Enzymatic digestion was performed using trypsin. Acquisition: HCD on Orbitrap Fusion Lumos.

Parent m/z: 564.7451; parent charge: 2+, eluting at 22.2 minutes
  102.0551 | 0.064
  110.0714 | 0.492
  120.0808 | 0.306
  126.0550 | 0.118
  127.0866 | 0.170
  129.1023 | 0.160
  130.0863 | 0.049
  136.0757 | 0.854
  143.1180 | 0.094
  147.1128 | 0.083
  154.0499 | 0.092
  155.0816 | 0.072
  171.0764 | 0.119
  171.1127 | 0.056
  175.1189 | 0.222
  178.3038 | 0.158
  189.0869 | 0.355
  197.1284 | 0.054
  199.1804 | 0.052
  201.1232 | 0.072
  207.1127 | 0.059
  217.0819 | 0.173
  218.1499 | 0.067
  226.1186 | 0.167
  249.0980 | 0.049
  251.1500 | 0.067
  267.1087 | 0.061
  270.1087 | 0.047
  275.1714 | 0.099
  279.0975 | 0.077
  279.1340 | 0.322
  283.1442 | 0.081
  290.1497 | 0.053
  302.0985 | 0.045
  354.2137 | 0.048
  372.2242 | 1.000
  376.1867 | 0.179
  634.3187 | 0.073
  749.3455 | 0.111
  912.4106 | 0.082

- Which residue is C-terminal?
  Lysine, symbol K.

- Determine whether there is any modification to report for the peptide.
  The answer is no.

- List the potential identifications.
  SEYDFDPGAK
How sure: 0.99

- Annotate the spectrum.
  [(147.11, "y1"), (218.15, "y2"), (275.17, "y3"), (372.22, "y4"), (634.32, "y6"), (749.35, "y7"), (912.41, "y8"), (217.08, "b2"), (129.10, "y1-H2O"), (130.09, "y1-NH3"), (201.12, "y2-NH3"), (354.21, "y4-H2O"), (189.09, "a2"), (127.09, "int PG-CO"), (155.08, "int PG"), (226.12, "int PGA"), (270.11, "int DPG"), (279.10, "int YD"), (102.06, "immonium E"), (120.08, "immonium F"), (136.08, "immonium Y")]

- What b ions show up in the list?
  b2.

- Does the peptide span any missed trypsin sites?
  None.

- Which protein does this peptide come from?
  Angiotensin-converting enzyme (O3P69_018443, A0AAW0T211), residues 3 to 12.

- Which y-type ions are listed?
  y1, y2, y3, y4, y6, y7 and y8.